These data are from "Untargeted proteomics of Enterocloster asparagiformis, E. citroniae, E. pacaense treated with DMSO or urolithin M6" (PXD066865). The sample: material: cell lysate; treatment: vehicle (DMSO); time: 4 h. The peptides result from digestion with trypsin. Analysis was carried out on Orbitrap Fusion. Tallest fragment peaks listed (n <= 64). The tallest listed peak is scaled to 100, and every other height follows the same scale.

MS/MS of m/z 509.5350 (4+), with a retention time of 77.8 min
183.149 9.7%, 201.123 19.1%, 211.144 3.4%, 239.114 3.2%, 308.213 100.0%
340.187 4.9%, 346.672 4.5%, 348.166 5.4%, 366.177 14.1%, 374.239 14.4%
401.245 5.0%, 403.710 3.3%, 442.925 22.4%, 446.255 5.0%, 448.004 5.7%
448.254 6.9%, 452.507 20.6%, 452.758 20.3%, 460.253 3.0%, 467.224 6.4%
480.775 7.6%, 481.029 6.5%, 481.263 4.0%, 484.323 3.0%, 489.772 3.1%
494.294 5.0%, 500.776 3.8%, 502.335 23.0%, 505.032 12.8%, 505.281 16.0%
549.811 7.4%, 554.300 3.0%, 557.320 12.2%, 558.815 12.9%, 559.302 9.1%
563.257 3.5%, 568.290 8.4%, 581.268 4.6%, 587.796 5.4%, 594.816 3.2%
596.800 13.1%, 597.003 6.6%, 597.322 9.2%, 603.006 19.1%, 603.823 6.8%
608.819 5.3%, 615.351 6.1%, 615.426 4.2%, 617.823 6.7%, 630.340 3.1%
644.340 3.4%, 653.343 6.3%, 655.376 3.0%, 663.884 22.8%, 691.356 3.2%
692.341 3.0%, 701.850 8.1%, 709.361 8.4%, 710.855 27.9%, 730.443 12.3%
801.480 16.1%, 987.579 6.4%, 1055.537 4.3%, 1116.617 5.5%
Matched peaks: 374.239: y3, 502.335: y4, 308.213: y5++, 730.443: y6, 801.480: y7, 401.245: y7++, 987.579: y9, 494.294: y9++, 1116.617: y10, 558.815: y10++, 615.351: y11++, 663.884: y12++, 442.925: y12+++, 557.320: y15+++, 603.006: y16+++, 452.507: y16++++, 480.775: y17++++, 366.177: b3, 467.224: b4, 581.268: b5, 709.361: b6, 403.710: b7++, 460.253: b8++, 568.290: b10++, 617.823: b11++, 653.343: b12++, 710.855: b13++, 630.340: b17+++, 484.323: y4-H2O, 549.811: y10-H2O++, 655.376: y12-NH3++, 348.166: b3-H2O, 563.257: b5-H2O, 691.356: b6-H2O, 692.341: b6-NH3, 346.672: b6-NH3++, 608.819: b11-H2O++, 644.340: b12-H2O++, 701.850: b13-H2O++, 201.123: a2, 505.032: parent-H2O++++, 505.281: parent-NH3++++, 183.149: internal PI-CO, 211.144: internal PI, 239.114: internal HT, 340.187: internal PIE, 597.322: internal PIESVA, 452.758: y16++++ iso1, 481.029: y17++++ iso1
Putative peptide: DLHTNKPIESVADLKNLK - 0.90 or DLHTNKPIESVADLKNIK - 0.10
PTMs: none | Monoisotopic mass: 2034.1110 Da | Mass error: -0.0 ppm